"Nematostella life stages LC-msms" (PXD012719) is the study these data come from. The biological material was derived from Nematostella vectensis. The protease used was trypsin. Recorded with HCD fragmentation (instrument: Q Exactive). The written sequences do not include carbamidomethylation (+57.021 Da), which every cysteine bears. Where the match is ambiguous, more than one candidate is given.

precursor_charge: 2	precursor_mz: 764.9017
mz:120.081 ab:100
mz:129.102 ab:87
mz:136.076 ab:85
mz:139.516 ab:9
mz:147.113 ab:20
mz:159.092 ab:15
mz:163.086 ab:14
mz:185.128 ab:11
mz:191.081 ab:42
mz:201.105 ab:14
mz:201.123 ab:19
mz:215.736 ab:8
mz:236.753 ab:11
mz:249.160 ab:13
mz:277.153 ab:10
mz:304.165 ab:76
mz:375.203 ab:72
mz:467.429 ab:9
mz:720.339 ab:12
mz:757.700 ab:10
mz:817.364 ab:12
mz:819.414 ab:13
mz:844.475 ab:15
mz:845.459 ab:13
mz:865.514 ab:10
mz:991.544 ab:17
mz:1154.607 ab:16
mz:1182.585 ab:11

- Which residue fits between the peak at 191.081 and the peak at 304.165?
  The interval measures 113.084 and matches leucine or isoleucine (L/I), residue mass 113.084.

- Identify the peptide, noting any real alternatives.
  #1 (+43.01)-FIAYFPDITTVAK (0.90)

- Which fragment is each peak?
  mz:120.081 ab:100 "imm. F"
mz:129.102 ab:87 "y1-H2O"
mz:136.076 ab:85 "imm. Y"
mz:139.516 ab:9 "unknown"
mz:147.113 ab:20 "y1"
mz:159.092 ab:15 "unknown"
mz:163.086 ab:14 "a1"
mz:185.128 ab:11 "int. IA"
mz:191.081 ab:42 "b1"
mz:201.105 ab:14 "unknown"
mz:201.123 ab:19 "y2-NH3"
mz:215.736 ab:8 "unknown"
mz:236.753 ab:11 "unknown"
mz:249.160 ab:13 "unknown"
mz:277.153 ab:10 "unknown"
mz:304.165 ab:76 "b2"
mz:375.203 ab:72 "b3"
mz:467.429 ab:9 "unknown"
mz:720.339 ab:12 "unknown"
mz:757.700 ab:10 "unknown"
mz:817.364 ab:12 "unknown"
mz:819.414 ab:13 "unknown"
mz:844.475 ab:15 "y8"
mz:845.459 ab:13 "unknown"
mz:865.514 ab:10 "unknown"
mz:991.544 ab:17 "y9"
mz:1154.607 ab:16 "y10"
mz:1182.585 ab:11 "unknown"

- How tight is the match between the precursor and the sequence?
  Compared with the calculated m/z (764.9059), the error amounts to -5.5 ppm.

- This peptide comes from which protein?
  Isochorismatase-like domain-containing protein (NEMVEDRAFT_v1g159424, A7RJ93), residues 28 to 40.